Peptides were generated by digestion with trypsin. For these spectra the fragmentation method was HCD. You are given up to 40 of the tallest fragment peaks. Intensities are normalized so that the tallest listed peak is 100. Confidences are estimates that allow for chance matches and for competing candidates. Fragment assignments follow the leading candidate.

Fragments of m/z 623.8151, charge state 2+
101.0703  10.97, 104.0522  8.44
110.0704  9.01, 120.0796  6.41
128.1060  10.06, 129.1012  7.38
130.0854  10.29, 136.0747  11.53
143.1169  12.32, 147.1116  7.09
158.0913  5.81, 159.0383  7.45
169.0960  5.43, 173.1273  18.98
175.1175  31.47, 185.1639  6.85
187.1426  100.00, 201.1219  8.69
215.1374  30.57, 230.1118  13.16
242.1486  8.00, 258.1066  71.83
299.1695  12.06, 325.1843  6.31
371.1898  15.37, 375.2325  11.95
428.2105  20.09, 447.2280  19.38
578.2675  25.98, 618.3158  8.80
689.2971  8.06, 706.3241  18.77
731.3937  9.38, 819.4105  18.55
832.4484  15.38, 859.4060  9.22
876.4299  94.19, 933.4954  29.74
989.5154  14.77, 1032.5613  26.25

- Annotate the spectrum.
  {"y1 +R": 175.1175, "y4 +GTN": 447.2280, "y5 +M": 578.2675, "y6 +Q": 706.3241, "y7 +L": 819.4105, "y8 +G": 876.4299, "y9 +I": 989.5154, "b1 +[+43.0058]-N[+0.9840]": 159.0383, "b2 +V": 258.1066, "b3 +I": 371.1898, "b4 +G": 428.2105, "y1-NH3": 158.0913, "y6-NH3": 689.2971, "y8-NH3": 859.4060, "a2": 230.1118, "internal LQ": 242.1486, "internal GLQ": 299.1695, "Imm-Q": 101.0703, "Imm-M": 104.0522}

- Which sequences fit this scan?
  [+43.0058]-N[+0.9840]VIGLQMGTNR
Confidence in the match: confident
Alternatives: nothing close

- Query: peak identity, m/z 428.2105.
  The ion at m/z 428.2105 is b4, corresponding to the first 4 residues (NVIG), charge 1+.

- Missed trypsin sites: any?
  Count: 0.